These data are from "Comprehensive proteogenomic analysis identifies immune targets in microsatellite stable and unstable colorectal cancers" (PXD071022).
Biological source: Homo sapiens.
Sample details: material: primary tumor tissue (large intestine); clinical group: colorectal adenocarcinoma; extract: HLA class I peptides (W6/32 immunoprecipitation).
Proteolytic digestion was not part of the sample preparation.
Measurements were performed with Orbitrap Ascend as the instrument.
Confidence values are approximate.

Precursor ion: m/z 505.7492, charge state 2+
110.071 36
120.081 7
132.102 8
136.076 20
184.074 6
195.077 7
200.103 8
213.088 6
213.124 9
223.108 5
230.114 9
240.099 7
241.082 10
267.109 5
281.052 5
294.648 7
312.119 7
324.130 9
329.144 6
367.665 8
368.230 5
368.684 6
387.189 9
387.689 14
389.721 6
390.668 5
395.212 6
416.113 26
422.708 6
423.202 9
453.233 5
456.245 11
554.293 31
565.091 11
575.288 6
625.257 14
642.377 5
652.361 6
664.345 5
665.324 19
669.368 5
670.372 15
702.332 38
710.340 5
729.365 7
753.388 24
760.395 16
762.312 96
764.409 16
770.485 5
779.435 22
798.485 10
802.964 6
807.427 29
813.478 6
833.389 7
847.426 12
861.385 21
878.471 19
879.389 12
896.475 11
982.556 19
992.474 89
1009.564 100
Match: QEAQGEHVL, 0.99
Modified residues: none
Mass error: +1.0 ppm
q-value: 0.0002
Protein match: Maestro heat-like repeat-containing protein family member 1 (MROH1, Q8NDA8)
Residues: 1104-1112
Organism: Homo sapiens
Neutral mass: 1009.484 Da
Interpreted peaks: Imm-H (110.07); y_1+ (132.10); a_2+ (230.11); b_2-H2O+ (240.10); b_2-NH3+ (241.08); b_3-NH3+ (312.12); internal-GEH (324.13); b_3+ (329.14); y_3+ (368.23); y_7-NH3++ (368.68); b_7++ (390.67); internal-GEHV (423.20); y_5+ (554.29); b_6-H2O+ (625.26); y_6-H2O+ (664.35); y_6-NH3+ (665.32); y_7+ (753.39); b_7-H2O+ (762.31); b_8-H2O+ (861.39); b_8+ (879.39)